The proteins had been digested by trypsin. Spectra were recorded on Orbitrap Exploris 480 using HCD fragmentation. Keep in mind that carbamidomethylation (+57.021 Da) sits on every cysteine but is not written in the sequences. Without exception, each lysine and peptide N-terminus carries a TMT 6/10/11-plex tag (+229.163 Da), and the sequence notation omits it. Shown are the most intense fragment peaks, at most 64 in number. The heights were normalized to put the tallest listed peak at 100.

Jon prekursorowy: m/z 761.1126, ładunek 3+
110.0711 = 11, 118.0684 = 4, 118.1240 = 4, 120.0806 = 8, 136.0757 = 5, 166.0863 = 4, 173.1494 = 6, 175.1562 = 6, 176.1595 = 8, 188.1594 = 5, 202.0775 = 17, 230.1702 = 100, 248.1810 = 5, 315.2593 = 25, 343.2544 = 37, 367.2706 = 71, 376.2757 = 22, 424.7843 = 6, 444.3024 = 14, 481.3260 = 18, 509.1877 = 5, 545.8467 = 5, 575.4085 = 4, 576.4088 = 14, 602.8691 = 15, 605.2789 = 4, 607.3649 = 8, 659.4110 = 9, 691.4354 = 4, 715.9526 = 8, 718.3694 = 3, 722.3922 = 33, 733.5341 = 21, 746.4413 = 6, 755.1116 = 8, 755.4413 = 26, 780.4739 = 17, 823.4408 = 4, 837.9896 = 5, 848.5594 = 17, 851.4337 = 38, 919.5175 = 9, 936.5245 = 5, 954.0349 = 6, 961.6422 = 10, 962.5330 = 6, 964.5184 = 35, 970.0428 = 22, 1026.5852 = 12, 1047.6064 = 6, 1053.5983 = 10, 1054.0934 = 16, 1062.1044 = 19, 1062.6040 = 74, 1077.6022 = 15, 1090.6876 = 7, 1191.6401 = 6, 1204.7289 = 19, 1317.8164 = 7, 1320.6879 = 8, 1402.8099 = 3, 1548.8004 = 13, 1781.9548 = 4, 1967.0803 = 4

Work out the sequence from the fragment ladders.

Precursor (3+) at m/z 761.1126: neutral mass 2280.316 Da.

From the C-terminus, the y series, with water plus one proton (19.018) as its origin:
y1 376.2757: +357.2579 = K(+229.16)
y2 733.5341: +357.2584 = K(+229.16)
y3 848.5594: +115.0253 = D
y4 961.6422: +113.0828 = L/I
y5 1090.6876: +129.0454 = E
y6 1204.7289: +114.0413 = N
y7 1317.8164: +113.0875 = L/I
Gap from the last y ion to MH+: 963.51 = residues left unassigned

The b-ion series, read from the N-terminus, with a start of 1.007 (one proton):
b1 343.2544: +342.2471 = L/I with the terminal +229.16
b2 444.3024: +101.0480 = T
b3 607.3649: +163.0625 = Y
b4 722.3922: +115.0273 = D
b5 851.4337: +129.0415 = E
b6 964.5184: +113.0847 = L/I
b7 1077.6022: +113.0838 = L/I
b8 1191.6401: +114.0379 = N
b9 1320.6879: +129.0478 = E
b11 1548.8004: +228.1125 = a gap that could be D + L/I, or E + V, or M + P
What remains between the final b ion and the whole peptide (MH+, less water)? 714.51 = tentatively K(+229.16) + K(+229.16)

Matched peptide: ITYDELINEIDKK. Calculated mass: 2280.319 Da. The masses do not tell L from I, so that choice is not read from the ladders.

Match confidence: 0.99
Assignments:
230.1702: tag ion
367.2706: y2++
851.4337: b5+
343.2544: b1+
964.5184: b6+
722.3922: b4+
755.4413: precursor-NH3+++
315.2593: a1+
970.0428: y12++
376.2757: y1+
733.5341: y2+
1204.7289: y6+
481.3260: y4++
780.4739: y9++
848.5594: y3+
1077.6022: b7+
602.8691: y6++
444.3024: b2+
1548.8004: b11+
961.6422: y4+
919.5175: y11++
659.4110: y7++
1320.6879: b9+
715.9526: y8++
755.1116: precursor-H2O+++
607.3649: b3+
1090.6876: y5+
1317.8164: y7+
424.7843: y3++
1191.6401: b8+
136.0757: immonium Y
545.8467: y5++
837.9896: y10++
936.5245: a6+
509.1877: TYDE internal
823.4408: a5+